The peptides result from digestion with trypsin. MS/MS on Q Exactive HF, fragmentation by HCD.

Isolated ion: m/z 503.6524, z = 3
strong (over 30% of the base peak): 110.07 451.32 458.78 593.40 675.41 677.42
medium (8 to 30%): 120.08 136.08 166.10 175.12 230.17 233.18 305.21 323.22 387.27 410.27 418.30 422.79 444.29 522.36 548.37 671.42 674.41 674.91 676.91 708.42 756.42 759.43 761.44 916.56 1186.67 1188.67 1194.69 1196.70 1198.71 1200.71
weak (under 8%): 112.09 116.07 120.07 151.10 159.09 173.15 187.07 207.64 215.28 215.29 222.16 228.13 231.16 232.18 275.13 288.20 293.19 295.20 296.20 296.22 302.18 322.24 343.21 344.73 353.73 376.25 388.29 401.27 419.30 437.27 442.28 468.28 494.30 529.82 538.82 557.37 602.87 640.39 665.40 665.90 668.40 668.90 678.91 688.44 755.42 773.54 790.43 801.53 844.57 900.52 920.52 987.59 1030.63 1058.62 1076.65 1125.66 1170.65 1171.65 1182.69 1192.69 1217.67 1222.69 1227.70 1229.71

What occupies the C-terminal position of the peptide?
K, that is, lysine.

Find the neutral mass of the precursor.
1507.935 Da, i.e. (m/z − 1.00728) × 3.

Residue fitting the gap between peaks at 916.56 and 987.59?
The residue mass of alanine (A) is 71.04, which matches the gap of 71.03.

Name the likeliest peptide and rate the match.
[+304.2071]-RLNIN[+0.9840]AAK[+304.2071], high, 99%

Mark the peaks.
| m/z | ion |
|---|---|
| 458.78 | b5++ |
| 593.40 | y3+ |
| 451.32 | y1+ |
| 305.21 | tag ion |
| 916.56 | b5+ |
| 522.36 | y2+ |
| 671.42 | b3-NH3+ |
| 708.42 | y4+ |
| 557.37 | b2-NH3+ |
| 1058.62 | b7+ |
| 344.73 | b3++ |
| 1030.63 | a7+ |
| 494.30 | b6++ |
| 987.59 | b6+ |
| 468.28 | y6++ |
| 688.44 | b3+ |
| 773.54 | a4+ |
| 401.27 | b4++ |
| 801.53 | b4+ |
| 529.82 | b7++ |
| 231.16 | b1++ |
| 112.09 | R-NH3 immonium |

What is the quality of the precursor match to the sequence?
The error is +1.5 ppm relative to the theoretical m/z of 503.6517.

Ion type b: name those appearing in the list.
b1, b3, b4, b5, b6 and b7.

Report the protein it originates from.
Adenosine deaminase (ADA, P00813), residues 324 to 331.

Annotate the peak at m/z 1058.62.
The annotation at m/z 1058.62 is b7+, which stands for the first 7 residues (RLNINAA), charge 1+.